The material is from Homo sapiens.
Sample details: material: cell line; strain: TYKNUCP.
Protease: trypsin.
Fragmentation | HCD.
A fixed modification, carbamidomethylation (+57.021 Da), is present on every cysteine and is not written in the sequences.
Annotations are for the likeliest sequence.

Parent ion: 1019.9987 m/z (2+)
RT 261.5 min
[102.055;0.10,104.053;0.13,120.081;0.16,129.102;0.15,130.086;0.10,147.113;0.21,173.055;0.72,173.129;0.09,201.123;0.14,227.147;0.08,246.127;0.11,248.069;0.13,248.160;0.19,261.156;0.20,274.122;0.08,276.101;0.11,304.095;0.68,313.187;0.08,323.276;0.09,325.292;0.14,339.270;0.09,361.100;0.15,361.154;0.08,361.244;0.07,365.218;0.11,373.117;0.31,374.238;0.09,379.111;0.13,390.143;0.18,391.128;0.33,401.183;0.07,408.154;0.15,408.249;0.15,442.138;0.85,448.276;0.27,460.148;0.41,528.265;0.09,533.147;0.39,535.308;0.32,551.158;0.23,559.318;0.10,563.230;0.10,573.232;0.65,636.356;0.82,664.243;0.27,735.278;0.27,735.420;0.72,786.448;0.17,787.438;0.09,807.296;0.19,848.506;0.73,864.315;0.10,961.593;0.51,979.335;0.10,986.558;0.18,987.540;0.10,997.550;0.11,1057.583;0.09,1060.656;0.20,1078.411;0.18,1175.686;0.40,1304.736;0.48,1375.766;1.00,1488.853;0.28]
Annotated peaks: 102.055: E immonium | 104.053: M immonium | 129.102: y1-H2O | 130.086: y1-NH3 | 147.113: y1 | 173.055: b1 | 173.129: internal VT-CO | 201.123: internal VT | 246.127: internal CI-CO | 248.069: internal SC | 248.160: y2 | 274.122: internal CI | 276.101: a2 | 304.095: b2 | 361.100: internal MSC-H2O | 361.154: internal SCI | 361.244: y3 | 373.117: b3-H2O | 379.111: internal MSC | 391.128: b3 | 448.276: y4 | 533.147: b4-H2O | 535.308: y5 | 551.158: b4 | 636.356: y6 | 664.243: b5 | 735.278: b6 | 735.420: y7 | 848.506: y8 | 864.315: b7 | 961.593: y9 | 1060.656: y10 | 1078.411: b9 | 1175.686: y11 | 1304.736: y12 | 1375.766: y13 | 1488.853: y14
Best hit: [Carbamyl]-EMSCIAEDVIIVTSSLTK
Assignment confidence: near certain, 99%
Runners-up: none
PTMs: carbamylation on the N-terminus
Molecular formula: C85H147N21O32S2
Calculated monoisotopic mass: 2037.9962 Da
Error: -6.6 ppm
Bonds covered: 17 of 17
From protein: Coatomer subunit gamma-1 (COPG1, Q9Y678)
Location: 94-111
Protein's organism: Homo sapiens
Residues whose order the peaks leave open: none